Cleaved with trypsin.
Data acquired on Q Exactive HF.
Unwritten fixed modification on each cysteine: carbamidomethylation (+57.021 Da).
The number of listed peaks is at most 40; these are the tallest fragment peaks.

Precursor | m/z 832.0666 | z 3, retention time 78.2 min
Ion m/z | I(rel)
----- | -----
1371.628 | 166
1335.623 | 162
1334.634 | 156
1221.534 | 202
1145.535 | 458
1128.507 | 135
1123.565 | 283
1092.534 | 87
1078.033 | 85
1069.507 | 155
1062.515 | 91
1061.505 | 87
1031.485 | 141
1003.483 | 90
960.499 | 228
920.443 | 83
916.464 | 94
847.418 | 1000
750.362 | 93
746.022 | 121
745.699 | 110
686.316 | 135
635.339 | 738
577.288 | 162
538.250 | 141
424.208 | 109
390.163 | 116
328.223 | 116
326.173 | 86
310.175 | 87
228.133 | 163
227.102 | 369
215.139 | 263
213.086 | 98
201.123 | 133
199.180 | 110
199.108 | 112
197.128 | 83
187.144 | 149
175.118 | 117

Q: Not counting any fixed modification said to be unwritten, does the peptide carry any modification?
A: None.

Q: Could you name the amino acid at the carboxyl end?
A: Lysine, written K.

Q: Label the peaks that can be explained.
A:
310.175 → y2+
635.339 → y5+
750.362 → y6+
847.418 → y7+
424.208 → y7++
960.499 → y8+
1123.565 → y9+
577.288 → b5+
916.464 → b8+
1031.485 → b9+
1145.535 → b10+
1371.628 → b12+
686.316 → b12++
1128.507 → b10-NH3+
199.108 → int(PE-CO)
213.086 → int(PD)
227.102 → int(PE)
390.163 → int(PEY)
538.250 → int(PDPDL)

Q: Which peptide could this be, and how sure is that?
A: GPWVHPEIDNPEYLPDPDLYK [almost certain, 99%]

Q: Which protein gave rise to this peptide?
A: Calreticulin (A0A7M6UNP1), residues 286 to 306; number of other genes with the same peptide: 1.